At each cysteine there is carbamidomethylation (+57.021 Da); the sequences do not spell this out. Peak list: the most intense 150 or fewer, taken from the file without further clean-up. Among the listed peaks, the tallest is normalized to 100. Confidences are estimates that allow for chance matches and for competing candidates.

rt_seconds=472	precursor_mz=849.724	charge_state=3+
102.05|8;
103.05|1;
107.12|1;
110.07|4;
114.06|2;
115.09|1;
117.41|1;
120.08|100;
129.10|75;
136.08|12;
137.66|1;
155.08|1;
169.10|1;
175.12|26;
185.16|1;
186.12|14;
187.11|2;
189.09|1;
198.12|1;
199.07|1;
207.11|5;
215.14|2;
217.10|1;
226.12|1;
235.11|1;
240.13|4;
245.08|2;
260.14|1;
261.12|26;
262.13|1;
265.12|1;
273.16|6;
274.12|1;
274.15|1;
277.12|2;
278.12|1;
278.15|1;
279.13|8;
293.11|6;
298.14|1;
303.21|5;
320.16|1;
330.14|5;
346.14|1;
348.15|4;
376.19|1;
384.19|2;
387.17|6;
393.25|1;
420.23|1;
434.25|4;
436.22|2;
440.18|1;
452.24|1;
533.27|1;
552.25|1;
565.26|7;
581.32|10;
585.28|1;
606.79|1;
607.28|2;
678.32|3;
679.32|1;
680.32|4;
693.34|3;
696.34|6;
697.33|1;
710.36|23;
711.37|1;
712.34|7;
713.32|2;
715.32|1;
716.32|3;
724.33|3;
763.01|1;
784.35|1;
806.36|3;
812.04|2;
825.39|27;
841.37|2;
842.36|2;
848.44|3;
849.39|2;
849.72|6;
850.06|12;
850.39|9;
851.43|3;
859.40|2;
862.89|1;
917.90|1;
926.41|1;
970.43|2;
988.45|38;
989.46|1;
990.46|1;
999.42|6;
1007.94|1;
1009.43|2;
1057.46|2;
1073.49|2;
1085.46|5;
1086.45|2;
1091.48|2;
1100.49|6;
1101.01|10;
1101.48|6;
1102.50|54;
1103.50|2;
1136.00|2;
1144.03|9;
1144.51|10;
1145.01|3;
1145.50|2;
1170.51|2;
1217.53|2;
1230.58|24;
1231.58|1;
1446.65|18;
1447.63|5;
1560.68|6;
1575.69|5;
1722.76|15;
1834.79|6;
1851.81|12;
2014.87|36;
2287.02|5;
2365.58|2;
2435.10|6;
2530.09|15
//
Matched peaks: immonium E = 102.05 | b1 = 114.06 | immonium F = 120.08 | immonium Y = 136.08 | y1 = 175.12 | int. GK = 186.12 | int. FS-28 = 207.11 | int. FS-18 = 217.10 | int. FS = 235.11 | int. DE = 245.08 | int. MK = 260.14 | b2 = 261.12 | b2 M+1 = 262.13 | int. YE-28 = 265.12 | int. SGK = 273.16 | int. EF = 277.12 | int. NY = 278.12 | int. YE = 293.11 | y2 = 303.21 | a3 = 320.16 | b3-18 = 330.14 | b3 = 348.15 | b4-18 = 387.17 | y3 = 434.25 | int. SGKY = 436.22 | int. YEF = 440.18 | b5 = 533.27 | y4 = 581.32 | y9-18(2+) = 606.79 | y9-17(2+) = 607.28 | b6-18 = 678.32 | b6-18 M+1 = 679.32 | y10(2+) = 680.32 | y5-17 = 693.34 | b6 = 696.34 | y5 = 710.36 | y5 M+1 = 711.37 | y11-17(2+) = 715.32 | y18(3+) = 763.01 | y19(3+) = 812.04 | b7 = 825.39 | precursor(3+) = 849.72 | y14-17(2+) = 917.90 | y14(2+) = 926.41 | y7-18 = 970.43 | y7 = 988.45 | y7 M+1 = 989.46 | y15-17(2+) = 999.42 | y15(2+) = 1007.94 | b17(2+) = 1057.46 | a9 = 1073.49 | y8-17 = 1085.46 | y17-18(2+) = 1091.48 | y17(2+) = 1100.49 | b9 = 1101.48 | y8 = 1102.50 | y8 M+1 = 1103.50 | y18(2+) = 1144.03 | b10-18 = 1170.51 | y19(2+) = 1217.53 | y9 = 1230.58 | y9 M+1 = 1231.58 | y11 = 1446.65 | y12 = 1575.69 | b14 = 1722.76 | y14-17 = 1834.79 | y14 = 1851.81 | y15 = 2014.87 | y18 = 2287.02
Candidate: (ac)-AFSGKYEFESEKNYDEFMKR (prob. 0.99)
PTMs: acetylation on the N-terminus
Elemental formula: C115H163N27O37S
Calculated mass: 2546.1424 Da
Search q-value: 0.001
Protein match: Gastrotropin (Fabp6, P51162)
Protein's organism: Mus musculus
Measured neutral mass: 2546.150 Da

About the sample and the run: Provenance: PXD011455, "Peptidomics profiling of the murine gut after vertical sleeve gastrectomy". Sample origin: Mus musculus. The study asks whether raised plasma GLP-1 and PYY after bariatric surgery come from changes in gut hormone production. Peptides were profiled in stomach, intestinal regions and pancreas of mice after vertical sleeve gastrectomy or sham surgery. Sample conditions: extract: 80% acetonitrile supernatant, HLB solid phase extraction, reduced and alkylated peptides. Peptides analyzed as is, no protease digest. The measurements were made on Q Exactive.